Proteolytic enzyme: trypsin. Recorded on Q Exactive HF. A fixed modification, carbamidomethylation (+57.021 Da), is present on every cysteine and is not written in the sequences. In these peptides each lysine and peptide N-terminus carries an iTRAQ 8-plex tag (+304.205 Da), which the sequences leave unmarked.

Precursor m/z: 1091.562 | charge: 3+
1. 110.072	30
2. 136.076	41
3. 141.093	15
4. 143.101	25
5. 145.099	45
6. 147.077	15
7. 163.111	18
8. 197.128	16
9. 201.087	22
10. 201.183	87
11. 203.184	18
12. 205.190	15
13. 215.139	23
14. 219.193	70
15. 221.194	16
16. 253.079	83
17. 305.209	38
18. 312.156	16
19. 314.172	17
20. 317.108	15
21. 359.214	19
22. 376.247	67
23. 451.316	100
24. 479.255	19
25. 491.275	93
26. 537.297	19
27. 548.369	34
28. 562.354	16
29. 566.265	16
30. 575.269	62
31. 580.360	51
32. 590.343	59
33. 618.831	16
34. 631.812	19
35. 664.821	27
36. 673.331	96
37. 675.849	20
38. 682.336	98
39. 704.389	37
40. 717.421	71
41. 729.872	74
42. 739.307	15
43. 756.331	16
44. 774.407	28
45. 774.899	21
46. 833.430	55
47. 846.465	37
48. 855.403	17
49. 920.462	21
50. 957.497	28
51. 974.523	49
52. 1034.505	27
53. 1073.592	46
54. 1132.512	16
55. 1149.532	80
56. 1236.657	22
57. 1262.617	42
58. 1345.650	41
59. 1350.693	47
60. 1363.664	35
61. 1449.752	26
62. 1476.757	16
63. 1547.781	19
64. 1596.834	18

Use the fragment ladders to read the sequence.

The precursor m/z of 1091.562 at charge 3+ translates to a neutral mass of 3271.664 Da.

Reading from the C-terminal end, the y series starts at water plus a proton (19.018):
y1 451.316: +432.298 = K(+304.21)
y2 580.360: +129.044 = E
y3 717.421: +137.061 = H
y4 846.465: +129.044 = E
y5 974.523: +128.058 = Q
y6 1073.592: +99.069 = V
y7 1236.657: +163.065 = Y
y8 1350.693: +114.036 = N
y9 1449.752: +99.059 = V
y10 1596.834: +147.082 = F
The gap from the last y ion to the whole peptide (MH+) is 1675.84, which corresponds to a gap that this step does not resolve

b ladder, starting at 1.007 for a proton, read from the N-terminus:
b1 376.247: +375.240 = A with the terminal +304.21
b2 491.275: +115.028 = D
b3 590.343: +99.068 = V
b4 704.389: +114.046 = N
b5 833.430: +129.041 = E
b6 920.462: +87.032 = S
b7 1034.505: +114.043 = N
b8 1149.532: +115.027 = D
b9 1262.617: +113.085 = L/I
b10 1363.664: +101.047 = T
b11 1476.757: +113.093 = L/I
b12 1547.781: +71.024 = A

From b 1547.781, y 1596.834 and the neutral mass: 129.06 = E

matched_peptide = ADVNESNDLTLAEFVNYVQEHEK; calculated_mass = 3271.646 Da. These steps cannot tell L from I.

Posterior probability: 99%
Peak assignments: Imm-H at 110.07; Imm-Y at 136.08; internal-LT-H2O at 197.13; internal-AE at 201.09; internal-LT at 215.14; internal-LAE at 314.17; internal-SND at 317.11; y3^2+ at 359.21; b1 at 376.25; y1 at 451.32; y5-NH3^2+ at 479.26; b2 at 491.28; y6^2+ at 537.30; a3 at 562.35; y2 at 580.36; b3 at 590.34; y7^2+ at 618.83; y8^2+ at 675.85; b4 at 704.39; y3 at 717.42; b5 at 833.43; y4 at 846.47; b6 at 920.46; y5-NH3 at 957.50; y5 at 974.52; b7 at 1034.51; y6 at 1073.59; b8-NH3 at 1132.51; b8 at 1149.53; y7 at 1236.66; b9 at 1262.62; b10-H2O at 1345.65; y8 at 1350.69; b10 at 1363.66; y9 at 1449.75; b11 at 1476.76; b12 at 1547.78; y10 at 1596.83